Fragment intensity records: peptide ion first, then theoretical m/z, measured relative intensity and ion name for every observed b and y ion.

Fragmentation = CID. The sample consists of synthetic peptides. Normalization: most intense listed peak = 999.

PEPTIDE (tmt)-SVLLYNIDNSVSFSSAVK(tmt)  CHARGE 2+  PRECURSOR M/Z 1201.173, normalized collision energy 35
• 376.276 — 270 y1
• 416.271 — 280 b2
• 475.344 — 160 y2
• 529.355 — 569 b3
• 546.381 — 130 y3
• 627.848 — 40 y10++
• 633.413 — 120 y4
• 642.439 — 789 b4
• 720.445 — 320 y5
• 741.904 — 20 y12++
• 805.502 — 509 b5
• 867.514 — 260 y6
• 880.457 — 20 y14++
• 919.545 — 579 b6
• 936.999 — 90 y15++
• 954.546 — 759 y7
• 1032.629 — 450 b7
• 1043.075 — 10 y17++
• 1053.614 — 330 y8
• 1140.646 — 370 y9
• 1147.656 — 999 b8
• 1254.689 — 859 y10
• 1261.699 — 140 b9
• 1348.731 — 210 b10
• 1369.716 — 579 y11
• 1447.799 — 290 b11
• 1482.800 — 250 y12
• 1534.831 — 90 b12
• 1596.843 — 470 y13
• 1681.900 — 60 b13
• 1759.906 — 390 y14
• 1768.932 — 70 b14
• 1855.964 — 70 b15
• 1872.990 — 170 y15
• 1927.001 — 60 b16
• 1986.074 — 60 y16

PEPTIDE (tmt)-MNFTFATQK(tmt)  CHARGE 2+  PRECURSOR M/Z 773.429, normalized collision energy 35
• 361.211 — 310 b1
• 376.276 — 529 y1
• 475.254 — 509 b2
• 504.334 — 370 y2
• 593.327 — 20 y8++
• 605.382 — 729 y3
• 622.322 — 539 b3
• 676.419 — 849 y4
• 723.370 — 739 b4
• 823.488 — 859 y5
• 870.438 — 579 b5
• 924.535 — 999 y6
• 941.475 — 589 b6
• 1042.523 — 360 b7
• 1071.604 — 480 y7
• 1170.582 — 320 b8
• 1185.646 — 659 y8

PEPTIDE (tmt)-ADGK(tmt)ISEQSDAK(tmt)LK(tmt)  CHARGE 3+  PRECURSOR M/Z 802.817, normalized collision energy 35
• 301.207 — 30 b1
• 376.276 — 230 y1
• 415.760 — 10 b4++
• 416.234 — 30 b2
• 459.331 — 20 y4++
• 472.302 — 40 b5++
• 473.256 — 70 b3
• 489.360 — 80 y2
• 515.818 — 180 b6++
• 516.845 — 50 y5++
• 560.361 — 30 y6++
• 580.340 — 10 b7++
• 624.390 — 280 y7++
• 644.369 — 70 b8++
• 687.885 — 190 b9++
• 688.911 — 90 y8++
• 732.427 — 80 y9++
• 745.399 — 230 b10++
• 780.917 — 999 b11++
• 788.969 — 150 y10++
• 830.514 — 50 b4
• 846.618 — 60 y3
• 917.655 — 30 y4
• 943.598 — 50 b5
• 959.546 — 80 b12++
• 967.598 — 30 y11++
• 996.109 — 20 y12++
• 1016.088 — 90 b13++
• 1030.630 — 40 b6
• 1032.682 — 330 y5
• 1053.622 — 20 y13++
• 1119.714 — 20 y6
• 1159.672 — 40 b7
• 1247.772 — 130 y7
• 1374.763 — 40 b9
• 1376.815 — 70 y8

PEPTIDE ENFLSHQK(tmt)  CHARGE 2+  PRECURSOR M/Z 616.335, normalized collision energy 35
• 244.093 — 80 b2
• 364.716 — 210 y4++
• 376.276 — 629 y1
• 391.161 — 230 b3
• 421.258 — 160 y5++
• 428.701 — 30 b7++
• 494.793 — 480 y6++
• 504.245 — 779 b4
• 551.814 — 390 y7++
• 591.277 — 70 b5
• 641.393 — 689 y3
• 728.425 — 999 y4
• 841.509 — 180 y5
• 856.395 — 230 b7
• 988.578 — 30 y6